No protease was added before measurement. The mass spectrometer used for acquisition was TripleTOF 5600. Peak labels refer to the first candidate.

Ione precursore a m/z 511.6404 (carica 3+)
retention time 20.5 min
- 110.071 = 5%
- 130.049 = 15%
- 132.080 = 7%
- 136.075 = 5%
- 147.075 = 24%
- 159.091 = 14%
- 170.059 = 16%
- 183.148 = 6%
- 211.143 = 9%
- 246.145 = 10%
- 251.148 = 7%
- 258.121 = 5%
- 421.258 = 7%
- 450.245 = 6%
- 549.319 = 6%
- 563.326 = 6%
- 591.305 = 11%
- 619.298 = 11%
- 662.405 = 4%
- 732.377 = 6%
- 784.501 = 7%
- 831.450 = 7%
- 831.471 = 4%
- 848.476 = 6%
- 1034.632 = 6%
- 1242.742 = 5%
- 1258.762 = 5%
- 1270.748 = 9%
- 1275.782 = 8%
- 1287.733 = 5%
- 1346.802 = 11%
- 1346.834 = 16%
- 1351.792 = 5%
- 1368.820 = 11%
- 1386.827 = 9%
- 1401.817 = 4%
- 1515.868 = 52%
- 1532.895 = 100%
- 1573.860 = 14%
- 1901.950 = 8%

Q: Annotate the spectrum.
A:
1532.90 parent+
147.08 y1+
130.05 y1-NH3+
159.09 immonium W
1346.80 y12+
619.30 b5-NH3+
1368.82 b12-H2O+
246.15 y2+
1270.75 b11-NH3+
1386.83 b12+
1275.78 y11+
831.45 b7-NH3+
784.50 y7+
1034.63 y9+
450.25 int AQIH
732.38 b6-NH3+
848.48 b7+
1258.76 y11-NH3+
258.12 b2+
110.07 immonium H
1287.73 b11+

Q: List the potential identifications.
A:
- WAQIHLVKTPLVQ 0.99

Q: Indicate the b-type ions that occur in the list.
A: b2, b7, b11 and b12.

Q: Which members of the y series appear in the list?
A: y1, y2, y7, y9, y11 and y12.